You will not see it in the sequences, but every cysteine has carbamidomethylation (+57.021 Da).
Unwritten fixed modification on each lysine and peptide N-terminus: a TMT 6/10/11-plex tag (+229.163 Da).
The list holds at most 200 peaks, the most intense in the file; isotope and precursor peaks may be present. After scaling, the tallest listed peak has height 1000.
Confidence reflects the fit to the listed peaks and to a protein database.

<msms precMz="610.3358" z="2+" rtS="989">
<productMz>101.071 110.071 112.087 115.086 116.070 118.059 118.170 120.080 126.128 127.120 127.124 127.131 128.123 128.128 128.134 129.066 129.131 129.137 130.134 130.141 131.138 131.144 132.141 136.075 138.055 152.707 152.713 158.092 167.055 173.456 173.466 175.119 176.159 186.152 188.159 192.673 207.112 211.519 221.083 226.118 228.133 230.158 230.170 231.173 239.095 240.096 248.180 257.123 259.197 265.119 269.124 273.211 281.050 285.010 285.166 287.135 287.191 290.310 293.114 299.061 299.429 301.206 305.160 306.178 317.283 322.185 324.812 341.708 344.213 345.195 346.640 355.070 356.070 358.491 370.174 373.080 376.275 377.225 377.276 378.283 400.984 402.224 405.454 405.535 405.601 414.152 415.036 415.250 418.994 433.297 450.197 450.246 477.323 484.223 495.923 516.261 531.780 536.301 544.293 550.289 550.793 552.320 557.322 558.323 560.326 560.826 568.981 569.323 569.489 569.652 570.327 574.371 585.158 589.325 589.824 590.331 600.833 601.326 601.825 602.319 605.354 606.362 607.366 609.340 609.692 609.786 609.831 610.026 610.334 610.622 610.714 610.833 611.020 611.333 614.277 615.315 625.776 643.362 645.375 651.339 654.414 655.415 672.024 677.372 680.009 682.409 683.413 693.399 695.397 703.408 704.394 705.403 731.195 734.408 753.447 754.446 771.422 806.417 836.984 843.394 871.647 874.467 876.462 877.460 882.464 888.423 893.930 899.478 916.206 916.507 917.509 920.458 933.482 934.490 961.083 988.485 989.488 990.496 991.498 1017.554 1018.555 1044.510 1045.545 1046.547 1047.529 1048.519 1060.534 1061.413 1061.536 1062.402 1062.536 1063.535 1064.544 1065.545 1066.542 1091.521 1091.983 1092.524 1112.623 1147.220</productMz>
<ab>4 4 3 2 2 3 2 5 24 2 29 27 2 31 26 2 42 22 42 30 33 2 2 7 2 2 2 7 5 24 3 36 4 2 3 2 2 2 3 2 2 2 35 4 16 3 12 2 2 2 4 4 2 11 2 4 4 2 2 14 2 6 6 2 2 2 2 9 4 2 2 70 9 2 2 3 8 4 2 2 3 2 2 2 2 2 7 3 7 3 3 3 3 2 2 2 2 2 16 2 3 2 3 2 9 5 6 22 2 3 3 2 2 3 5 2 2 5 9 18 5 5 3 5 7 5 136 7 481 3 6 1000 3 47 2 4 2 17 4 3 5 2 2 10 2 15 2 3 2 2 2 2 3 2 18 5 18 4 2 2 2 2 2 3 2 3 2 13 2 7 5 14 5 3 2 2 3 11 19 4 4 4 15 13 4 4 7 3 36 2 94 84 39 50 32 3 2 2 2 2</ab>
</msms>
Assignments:
101.07 imm(Q)
112.09 imm(R-NH3)
126.13 reporter ion
127.12 reporter ion
127.12 reporter ion
127.13 reporter ion
128.12 reporter ion
128.13 reporter ion
128.13 reporter ion
129.13 reporter ion
129.14 reporter ion
130.13 reporter ion
130.14 reporter ion
131.14 reporter ion
131.14 reporter ion
132.14 reporter ion 13C
136.08 imm(Y)
158.09 y1-NH3
175.12 y1
230.17 tag ion
231.17 tag ion 13C
259.20 a1
287.14 y2-NH3
287.19 b1
344.21 b2
450.20 y3-NH3
569.32 b4
570.33 b4 13C
601.33 precursor-H2O²⁺
601.83 precursor-NH3²⁺
610.33 precursor²⁺
651.34 y5
654.41 a5
655.42 a5 13C
682.41 b5
683.41 b5 13C
753.45 b6
754.45 b6 13C
876.46 y7
899.48 b7-NH3
916.51 b7
917.51 b7 13C
933.48 y8
934.49 y8 13C
1017.55 a8
1018.56 a8 13C
1045.55 b8
1046.55 b8 13C
Top candidate: GGPQIAYER
Certainty: firm
PTMs: only the fixed ones
Calculated monoisotopic mass: 1218.6560 Da
Error: +0.9 ppm
Matched intensity: 33%
Cleavages seen: 7 of 8

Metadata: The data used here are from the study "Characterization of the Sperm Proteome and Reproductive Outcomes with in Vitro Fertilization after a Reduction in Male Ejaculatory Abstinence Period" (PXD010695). Species: Homo sapiens. Proteins were subjected to digestion with trypsin. Mass spectrometer Orbitrap Fusion, fragmentation HCD.